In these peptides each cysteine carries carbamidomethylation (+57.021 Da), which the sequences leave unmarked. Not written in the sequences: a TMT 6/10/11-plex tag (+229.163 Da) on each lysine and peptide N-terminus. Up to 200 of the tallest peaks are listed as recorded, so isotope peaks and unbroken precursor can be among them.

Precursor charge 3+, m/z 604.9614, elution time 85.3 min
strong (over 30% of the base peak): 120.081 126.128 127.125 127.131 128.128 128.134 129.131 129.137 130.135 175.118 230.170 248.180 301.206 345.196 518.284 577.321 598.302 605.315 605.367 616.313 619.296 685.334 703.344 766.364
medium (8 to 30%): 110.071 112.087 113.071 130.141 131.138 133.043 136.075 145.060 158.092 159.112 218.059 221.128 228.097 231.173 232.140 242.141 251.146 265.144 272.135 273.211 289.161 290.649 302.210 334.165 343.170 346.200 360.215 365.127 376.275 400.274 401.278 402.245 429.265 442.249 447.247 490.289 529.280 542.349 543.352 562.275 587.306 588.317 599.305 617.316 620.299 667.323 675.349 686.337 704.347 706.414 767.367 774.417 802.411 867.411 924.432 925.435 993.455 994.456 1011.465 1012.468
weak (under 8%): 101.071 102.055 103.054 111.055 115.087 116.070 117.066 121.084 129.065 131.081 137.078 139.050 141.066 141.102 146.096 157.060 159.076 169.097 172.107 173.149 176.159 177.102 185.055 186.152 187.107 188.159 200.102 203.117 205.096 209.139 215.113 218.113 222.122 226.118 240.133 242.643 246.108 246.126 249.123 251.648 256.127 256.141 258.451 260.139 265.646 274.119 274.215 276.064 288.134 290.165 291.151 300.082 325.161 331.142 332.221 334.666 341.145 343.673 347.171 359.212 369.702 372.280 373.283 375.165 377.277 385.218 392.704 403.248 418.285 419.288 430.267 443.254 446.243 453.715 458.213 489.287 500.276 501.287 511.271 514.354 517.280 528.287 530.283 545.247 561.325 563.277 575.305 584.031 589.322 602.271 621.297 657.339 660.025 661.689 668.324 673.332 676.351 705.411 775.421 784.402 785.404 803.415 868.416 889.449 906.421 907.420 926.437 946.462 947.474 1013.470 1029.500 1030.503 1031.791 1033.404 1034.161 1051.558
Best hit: DPSSSVSGTFGCLGGR
Confidence: confident, 99%
Not ruled out: none close
Modified residues: only the fixed ones
Chemical formula: C72[13C]4H122N21[15N]O27S
Monoisotopic mass: 1811.8675 Da
Precursor mass error: -2.8 ppm
Precursor neutral mass: 1811.862 Da
Residues the ladder does not order: none
Fragment matches: 112.087: R-NH3 immonium; 117.066: int SG-CO; 120.081: F immonium; 121.084: F immonium isotope; 126.128: reporter ion; 127.125: reporter ion; 127.131: reporter ion; 128.128: reporter ion; 128.134: reporter ion; 129.131: reporter ion; 129.137: reporter ion; 130.135: reporter ion; 130.141: reporter ion; 131.081: int GT-CO; 131.138: reporter ion; 133.043: C(cam) immonium; 141.066: int GT-H2O; 145.060: int SG; 158.092: y(1)-NH3; 159.076: int GT; 159.112: int SV-CO; 169.097: int SV-H2O; 175.118: y(1); 177.102: int FG-CO; 187.107: int SV; 205.096: int FG; 215.113: y(2)-NH3; 218.059: int GC; 221.128: int TF-CO; 228.097: int SGT-H2O; 230.170: whole tag; 231.173: whole tag isotope; 232.140: y(2); 246.108: int SGT; 246.126: int CL-CO; 249.123: int TF; 272.135: y(3)-NH3; 274.119: int CL; 289.161: y(3); 290.165: y(3) isotope; 331.142: int GCL; 345.196: b(1); 346.200: b(1) isotope; 365.127: int FGC; 385.218: y(4)-NH3; 402.245: y(4); 403.248: y(4) isotope; 442.249: b(2); 443.254: b(2) isotope; 453.715: y(9)-H2O^2; 501.287: a(3); 511.271: b(3)-H2O; 529.280: b(3); 530.283: b(3) isotope; 545.247: y(5)-NH3; 562.275: y(5); 563.277: y(5) isotope; 588.317: a(4); 589.322: a(4) isotope; 598.302: b(4)-H2O; 599.305: b(4)-H2O isotope; 602.271: y(6)-NH3; 616.313: b(4); 617.316: b(4) isotope; 619.296: y(6); 620.299: y(6) isotope; 621.297: y(6) 2nd isotope; 675.349: a(5); 676.351: a(5) isotope; 685.334: b(5)-H2O; 686.337: b(5)-H2O isotope; 703.344: b(5); 704.347: b(5) isotope; 766.364: y(7); 767.367: y(7) isotope; 774.417: a(6); 775.421: a(6) isotope; 784.402: b(6)-H2O; 785.404: b(6)-H2O isotope; 802.411: b(6); 803.415: b(6) isotope; 867.411: y(8); 868.416: y(8) isotope; 889.449: b(7); 906.421: y(9)-H2O; 907.420: y(9)-H2O isotope; 924.432: y(9); 925.435: y(9) isotope; 926.437: y(9) 2nd isotope; 946.462: b(8); 993.455: y(10)-H2O; 994.456: y(10)-H2O isotope; 1011.465: y(10); 1012.468: y(10) isotope; 1013.470: y(10) 2nd isotope; 1029.500: b(9)-H2O; 1030.503: b(9)-H2O isotope

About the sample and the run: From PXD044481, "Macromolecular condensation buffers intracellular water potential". Material from Mus musculus was analysed. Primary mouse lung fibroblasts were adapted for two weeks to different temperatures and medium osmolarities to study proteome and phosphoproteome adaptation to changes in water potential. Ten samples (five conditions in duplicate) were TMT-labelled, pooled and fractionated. The peptides come from proteins digested with trypsin. Data were collected with HCD fragmentation on Q Exactive.